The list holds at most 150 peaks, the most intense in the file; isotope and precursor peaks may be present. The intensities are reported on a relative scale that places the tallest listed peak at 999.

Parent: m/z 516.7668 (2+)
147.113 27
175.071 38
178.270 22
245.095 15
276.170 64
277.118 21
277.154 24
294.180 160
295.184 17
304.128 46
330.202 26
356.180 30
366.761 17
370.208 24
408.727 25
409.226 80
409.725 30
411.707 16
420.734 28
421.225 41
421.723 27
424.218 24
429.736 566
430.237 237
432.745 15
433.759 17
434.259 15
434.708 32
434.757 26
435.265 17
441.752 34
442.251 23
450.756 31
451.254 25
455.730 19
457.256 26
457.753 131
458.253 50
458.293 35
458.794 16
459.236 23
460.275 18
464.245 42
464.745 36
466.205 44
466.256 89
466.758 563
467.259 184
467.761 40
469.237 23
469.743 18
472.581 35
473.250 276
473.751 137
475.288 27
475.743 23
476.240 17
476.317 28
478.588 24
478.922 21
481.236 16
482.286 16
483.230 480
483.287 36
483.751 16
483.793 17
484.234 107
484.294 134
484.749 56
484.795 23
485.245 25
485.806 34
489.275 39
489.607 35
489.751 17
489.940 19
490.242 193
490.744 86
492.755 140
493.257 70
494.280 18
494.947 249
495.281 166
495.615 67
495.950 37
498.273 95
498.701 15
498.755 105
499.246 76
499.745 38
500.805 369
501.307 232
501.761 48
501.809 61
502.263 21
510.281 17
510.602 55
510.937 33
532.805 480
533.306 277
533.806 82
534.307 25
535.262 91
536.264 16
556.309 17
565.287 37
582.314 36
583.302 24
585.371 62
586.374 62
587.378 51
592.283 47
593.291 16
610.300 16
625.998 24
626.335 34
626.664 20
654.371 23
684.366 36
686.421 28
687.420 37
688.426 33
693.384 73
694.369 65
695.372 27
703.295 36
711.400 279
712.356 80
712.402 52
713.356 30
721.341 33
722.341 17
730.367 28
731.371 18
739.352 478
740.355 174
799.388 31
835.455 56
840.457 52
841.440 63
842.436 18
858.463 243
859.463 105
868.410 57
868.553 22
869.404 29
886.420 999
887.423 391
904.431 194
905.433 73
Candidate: SSFGRGFFK (prob. 0.99)
Formula: C49H69N13O12; Calculated monoisotopic mass: 1031.5189 Da; Matched intensity: 41%; Protein's organism: Homo sapiens; Measured neutral mass: 1031.519 Da
Peaks accounted for: 886.420 (b8); 429.736 (y7²⁺); 739.352 (b7); 887.423 (b8 13C); 711.400 (y6); 473.250 (y8²⁺); 858.463 (y7); 430.237 (y7²⁺ 13C); 740.355 (b7 13C); 294.180 (y2); 473.751 (y8²⁺ 13C); 859.463 (y7 13C); 498.273 (y4); 535.262 (b5); 694.369 (y6-NH3); 276.170 (y2-H2O); 841.440 (y7-NH3); 868.410 (b8-H2O); 712.402 (y6 13C); 592.283 (b6); 304.128 (b3-H2O); 464.245 (y8-H2O²⁺); 421.225 (y7-NH3²⁺); 175.071 (b2); 464.745 (y8-H2O²⁺ 13C); 721.341 (b7-H2O); 434.708 (b8-H2O²⁺); 147.113 (y1); 695.372 (y6-NH3 13C); 421.723 (y7-NH3²⁺ 13C); 424.218 (y3-NH3); 277.154 (y2-NH3); 654.371 (y5); 842.436 (y7-NH3 13C); 722.341 (b7-H2O 13C); 295.184 (y2 13C); 593.291 (b6 13C); 536.264 (b5 13C)

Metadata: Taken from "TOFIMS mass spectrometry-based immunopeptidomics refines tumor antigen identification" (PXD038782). Sample source (organism): Homo sapiens. Experimental condition: extract: HLA ligand immunoaffinity purification; method: Orbitrap Fusion Lumos DDA. Digestion protocol: none (no protease). The fragments were produced by CID.